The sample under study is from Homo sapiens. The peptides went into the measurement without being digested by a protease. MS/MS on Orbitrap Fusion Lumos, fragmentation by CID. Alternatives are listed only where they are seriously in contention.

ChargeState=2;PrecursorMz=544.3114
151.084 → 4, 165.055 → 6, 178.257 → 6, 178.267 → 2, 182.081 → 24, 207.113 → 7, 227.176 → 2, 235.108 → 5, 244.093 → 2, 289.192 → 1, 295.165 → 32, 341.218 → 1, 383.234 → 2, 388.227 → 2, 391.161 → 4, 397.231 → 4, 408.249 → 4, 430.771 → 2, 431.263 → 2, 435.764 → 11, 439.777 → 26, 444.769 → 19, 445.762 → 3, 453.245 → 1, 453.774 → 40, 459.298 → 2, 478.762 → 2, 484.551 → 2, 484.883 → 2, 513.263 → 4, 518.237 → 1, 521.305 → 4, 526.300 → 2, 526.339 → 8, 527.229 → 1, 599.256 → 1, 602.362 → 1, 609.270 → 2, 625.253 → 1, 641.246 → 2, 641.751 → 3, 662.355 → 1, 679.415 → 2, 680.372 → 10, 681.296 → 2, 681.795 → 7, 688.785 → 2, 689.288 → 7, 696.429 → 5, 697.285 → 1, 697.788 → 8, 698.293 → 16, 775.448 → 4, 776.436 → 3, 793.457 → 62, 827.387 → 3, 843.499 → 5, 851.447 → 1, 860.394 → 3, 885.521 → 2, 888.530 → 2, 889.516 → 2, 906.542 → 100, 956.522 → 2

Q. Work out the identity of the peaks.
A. 182.08 = y1 | 295.17 = y2 | 408.25 = y3 | 885.52 = y7 | 453.25 = b4 | 680.37 = b6 | 793.46 = b7 | 397.23 = b7(2+) | 906.54 = b8 | 453.77 = b8(2+) | 662.36 = b6-H2O | 775.45 = b7-H2O | 776.44 = b7-NH3 | 388.23 = b7-H2O(2+) | 888.53 = b8-H2O | 889.52 = b8-NH3 | 444.77 = b8-H2O(2+) | 227.18 = int LL | 341.22 = int NLL

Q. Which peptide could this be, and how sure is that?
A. TTLHNLLLY
Confidence in the match: 0.99
Other contenders: none